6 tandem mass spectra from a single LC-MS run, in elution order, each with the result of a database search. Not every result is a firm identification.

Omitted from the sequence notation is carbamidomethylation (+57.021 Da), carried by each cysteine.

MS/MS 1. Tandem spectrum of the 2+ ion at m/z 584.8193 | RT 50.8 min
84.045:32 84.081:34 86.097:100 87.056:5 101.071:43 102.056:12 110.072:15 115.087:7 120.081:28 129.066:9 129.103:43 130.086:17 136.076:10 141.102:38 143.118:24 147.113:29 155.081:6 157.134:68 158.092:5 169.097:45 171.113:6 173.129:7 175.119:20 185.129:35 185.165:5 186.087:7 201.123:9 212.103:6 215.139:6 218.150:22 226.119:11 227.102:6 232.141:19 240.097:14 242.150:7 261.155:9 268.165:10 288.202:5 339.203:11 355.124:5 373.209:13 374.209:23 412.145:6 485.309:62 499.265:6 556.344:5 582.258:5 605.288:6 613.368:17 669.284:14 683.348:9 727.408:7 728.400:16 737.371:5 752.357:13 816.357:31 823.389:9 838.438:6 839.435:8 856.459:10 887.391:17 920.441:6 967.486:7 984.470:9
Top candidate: ALQQN[+0.9840]GAPGIAK
Probability: 0.95
Alternatives: n/a
Share of listed intensity explained: 54%; From protein: Very long chain fatty acid elongase 1 (ELOVL1, Q9BW60); Location: 264-275
Explained peaks: [(84.045, "Imm-Q-NH3"), (84.081, "Imm-K-NH3"), (86.097, "Imm-L/I"), (101.071, "Imm-Q"), (129.103, "y1-H2O"), (130.086, "y1-NH3"), (147.113, "y1"), (157.134, "a2"), (185.129, "b2"), (201.123, "y2-NH3"), (218.150, "y2"), (226.119, "int. GAP"), (242.150, "int. GIA"), (268.165, "int. PGI"), (339.203, "int. APGI"), (485.309, "y5"), (556.344, "y6"), (613.368, "y7"), (728.400, "y8"), (839.435, "y9-NH3"), (856.459, "y9"), (967.486, "y10-NH3")]
Further peaks fit a co-eluting peptide: IAPAFSSM[+15.9949]SNK (2+, m/z 584.79): y2 261.155, y5 582.258, y6 669.284, y7 816.357, y8 887.391

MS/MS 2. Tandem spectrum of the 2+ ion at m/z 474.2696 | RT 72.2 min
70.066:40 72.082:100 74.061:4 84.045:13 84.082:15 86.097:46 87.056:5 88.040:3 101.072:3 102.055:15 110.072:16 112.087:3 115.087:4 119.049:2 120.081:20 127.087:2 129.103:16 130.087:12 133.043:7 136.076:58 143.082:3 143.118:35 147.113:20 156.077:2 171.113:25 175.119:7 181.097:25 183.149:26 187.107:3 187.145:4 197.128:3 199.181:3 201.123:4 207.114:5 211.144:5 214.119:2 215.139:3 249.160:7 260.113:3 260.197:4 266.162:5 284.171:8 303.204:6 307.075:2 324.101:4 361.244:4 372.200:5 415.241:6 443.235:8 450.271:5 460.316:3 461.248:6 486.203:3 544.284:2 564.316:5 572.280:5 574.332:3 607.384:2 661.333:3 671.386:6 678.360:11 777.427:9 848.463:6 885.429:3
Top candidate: VAVNNFGVK
Probability: 0.99
Alternatives: n/a
Share of listed intensity explained: 42%; From protein: Unconventional myosin-X (MYO10, Q9HD67); Location: 539-547
Explained peaks: [(72.082, "Imm-V"), (84.082, "Imm-K-NH3"), (87.056, "Imm-N"), (120.081, "Imm-F"), (129.103, "y1-H2O"), (130.087, "y1-NH3"), (143.118, "a2"), (147.113, "y1"), (171.113, "b2"), (303.204, "y3"), (450.271, "y4"), (564.316, "y5"), (661.333, "y6-NH3"), (678.360, "y6"), (777.427, "y7"), (848.463, "y8")]

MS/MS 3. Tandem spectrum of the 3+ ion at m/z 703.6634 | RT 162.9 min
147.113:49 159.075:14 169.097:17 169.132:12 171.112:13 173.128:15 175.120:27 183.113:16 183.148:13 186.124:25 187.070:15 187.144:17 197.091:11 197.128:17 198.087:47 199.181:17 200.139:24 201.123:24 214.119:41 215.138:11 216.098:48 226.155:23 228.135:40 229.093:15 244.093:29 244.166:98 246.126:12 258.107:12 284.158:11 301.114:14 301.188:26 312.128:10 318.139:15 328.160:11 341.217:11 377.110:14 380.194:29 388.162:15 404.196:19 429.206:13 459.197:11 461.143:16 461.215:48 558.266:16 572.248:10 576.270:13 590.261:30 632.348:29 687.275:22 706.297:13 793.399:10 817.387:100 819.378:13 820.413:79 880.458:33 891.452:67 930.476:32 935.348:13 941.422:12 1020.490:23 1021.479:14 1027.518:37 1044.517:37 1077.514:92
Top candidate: VNNTFSECLNLINEGCPK
Probability: 0.99
Alternatives: n/a
Share of listed intensity explained: 41%; From protein: Cytoskeleton-associated protein 2 (CKAP2, Q8WWK9); Location: 423-440
Explained peaks: [(147.113, "y1"), (186.124, "a2"), (197.091, "b2-NH3"), (214.119, "b2"), (226.155, "y2-H2O"), (244.166, "y2"), (301.114, "int. NEG"), (328.160, "b3"), (341.217, "int. LNL"), (377.110, "int. SEC"), (388.162, "int. CLN"), (404.196, "y3"), (429.206, "b4"), (461.143, "int. NEGC"), (461.215, "y4"), (558.266, "b5-H2O"), (572.248, "y5-H2O"), (576.270, "b5"), (590.261, "y5"), (687.275, "y6-NH3"), (817.387, "y7"), (930.476, "y8"), (935.348, "b8-NH3"), (1044.517, "y9")]

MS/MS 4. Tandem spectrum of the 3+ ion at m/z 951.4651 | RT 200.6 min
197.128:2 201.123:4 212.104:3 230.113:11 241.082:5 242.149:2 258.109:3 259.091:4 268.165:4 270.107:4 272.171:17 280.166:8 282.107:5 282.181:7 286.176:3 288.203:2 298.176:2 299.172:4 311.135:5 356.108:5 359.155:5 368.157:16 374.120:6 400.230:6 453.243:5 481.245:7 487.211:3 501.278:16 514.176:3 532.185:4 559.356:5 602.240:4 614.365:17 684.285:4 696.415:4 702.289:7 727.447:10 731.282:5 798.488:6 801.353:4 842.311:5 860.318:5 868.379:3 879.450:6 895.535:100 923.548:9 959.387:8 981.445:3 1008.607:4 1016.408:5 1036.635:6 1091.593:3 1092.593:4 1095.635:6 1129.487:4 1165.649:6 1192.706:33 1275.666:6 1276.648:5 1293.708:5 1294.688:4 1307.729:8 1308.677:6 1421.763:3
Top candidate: TQEQDEEVGLGTEEDPSLPALLTQPR
Probability: 0.99
Alternatives: n/a
Share of listed intensity explained: 68%; From protein: DNA-directed RNA polymerase I subunit RPA1 (POLR1A, O95602); Location: 1459-1484
Explained peaks: [(201.123, "int. SL"), (212.104, "b2-H2O"), (230.113, "b2"), (241.082, "int. EE-H2O"), (258.109, "int. QE"), (259.091, "int. EE"), (272.171, "y2"), (280.166, "int. PSL-H2O"), (282.181, "int. LPA"), (298.176, "int. PSL"), (299.172, "y5-NH3^2+"), (356.108, "int. DEE-H2O"), (359.155, "b3"), (374.120, "int. DEE"), (400.230, "y3"), (487.211, "b4"), (501.278, "y4"), (602.240, "b5"), (614.365, "y5"), (727.447, "y6"), (731.282, "b6"), (798.488, "y7"), (842.311, "b7-H2O"), (860.318, "b7"), (895.535, "y8"), (959.387, "b8"), (1008.607, "y9"), (1016.408, "b9"), (1095.635, "y10"), (1129.487, "b10"), (1192.706, "y11"), (1307.729, "y12")]

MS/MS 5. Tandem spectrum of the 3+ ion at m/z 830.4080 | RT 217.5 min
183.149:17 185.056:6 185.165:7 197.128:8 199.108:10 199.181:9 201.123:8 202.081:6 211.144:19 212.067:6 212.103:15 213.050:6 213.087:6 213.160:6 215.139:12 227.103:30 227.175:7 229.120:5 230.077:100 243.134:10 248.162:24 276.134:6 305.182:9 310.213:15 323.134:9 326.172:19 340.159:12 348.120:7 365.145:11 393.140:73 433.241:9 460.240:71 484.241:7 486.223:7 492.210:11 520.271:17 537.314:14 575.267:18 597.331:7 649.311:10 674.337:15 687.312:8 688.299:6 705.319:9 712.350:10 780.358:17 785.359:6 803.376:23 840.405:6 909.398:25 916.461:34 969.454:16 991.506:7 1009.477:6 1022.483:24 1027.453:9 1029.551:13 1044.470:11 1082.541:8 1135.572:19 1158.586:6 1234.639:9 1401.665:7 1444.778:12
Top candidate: QFIDSNPNQPLVILEMESGASAK selected as M+1
Probability: 0.50
Alternatives: QFIDSNPN[+0.9840]QPLVILEMESGASAK - 0.20; QFIDSNPNQ[+0.9840]PLVILEMESGASAK - 0.15
From protein: Alanine--tRNA ligase, cytoplasmic (AARS1, P49588); Location: 847-869
Explained peaks (best match): [(201.123, "y2-NH3"), (276.134, "b2"), (305.182, "y3"), (310.213, "int. PLV"), (340.159, "int. PNQ"), (348.120, "int. MES"), (433.241, "y5"), (520.271, "y6"), (649.311, "y7"), (687.312, "b6-H2O"), (688.299, "b6-NH3"), (705.319, "b6"), (780.358, "y8"), (785.359, "b7-NH3"), (909.398, "y9"), (1022.483, "y10"), (1027.453, "b9-NH3"), (1044.470, "b9"), (1135.572, "y11"), (1234.639, "y12"), (1444.778, "y14")]
Further peaks fit a co-eluting peptide: DNYVPEVSALDQEIIEVDPDTK (3+, m/z 830.40): b2 230.077, y2 248.162, b3 393.140, y4 460.240, b4 492.210, y5 575.267, y6 674.337, y7 803.376, y8 916.461, y9 1029.551, y10 1158.586

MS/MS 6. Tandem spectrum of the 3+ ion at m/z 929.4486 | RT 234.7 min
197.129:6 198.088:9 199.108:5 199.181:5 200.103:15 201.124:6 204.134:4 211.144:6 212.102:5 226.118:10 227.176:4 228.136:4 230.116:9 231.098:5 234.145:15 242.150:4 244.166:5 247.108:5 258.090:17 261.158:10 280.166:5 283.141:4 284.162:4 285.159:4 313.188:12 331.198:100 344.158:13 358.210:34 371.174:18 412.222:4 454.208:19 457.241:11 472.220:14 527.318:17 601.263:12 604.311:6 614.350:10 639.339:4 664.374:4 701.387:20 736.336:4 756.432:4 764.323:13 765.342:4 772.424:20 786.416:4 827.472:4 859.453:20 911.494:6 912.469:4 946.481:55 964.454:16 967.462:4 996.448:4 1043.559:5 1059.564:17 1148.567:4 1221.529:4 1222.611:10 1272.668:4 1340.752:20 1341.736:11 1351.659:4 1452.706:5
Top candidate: GSAQLFCSIPCITEYISSASSPVPSK
Probability: 0.99
Alternatives: n/a
Share of listed intensity explained: 70%; From protein: Zinc finger MYM-type protein 1 (ZMYM1, Q5SVZ6); Location: 107-132
Explained peaks: [(197.129, "int. PV"), (198.088, "b3-H2O"), (200.103, "int. AQ"), (201.124, "int. SI"), (211.144, "int. IP"), (231.098, "int. TE"), (234.145, "y2"), (242.150, "int. QL"), (258.090, "int. PC"), (261.158, "int. LF"), (284.162, "int. SPV"), (313.188, "y3-H2O"), (331.198, "y3"), (344.158, "b4"), (371.174, "int. IPC"), (457.241, "b5"), (472.220, "int. PCIT"), (527.318, "y5"), (601.263, "int. PCITE"), (604.311, "b6"), (614.350, "y6"), (701.387, "y7"), (764.323, "int. PCITEY"), (772.424, "y8"), (859.453, "y9"), (946.481, "y10"), (964.454, "b9"), (1059.564, "y11"), (1221.529, "b11"), (1222.611, "y12"), (1351.659, "y13"), (1452.706, "y14")]

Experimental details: The biological source of the sample is Homo sapiens. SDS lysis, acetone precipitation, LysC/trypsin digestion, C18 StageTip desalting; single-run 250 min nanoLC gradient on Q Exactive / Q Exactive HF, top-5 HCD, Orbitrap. Conditions of this sample: material: cell line; strain: HEYA8. Enzyme used for proteolysis: trypsin. The fragments were produced by HCD.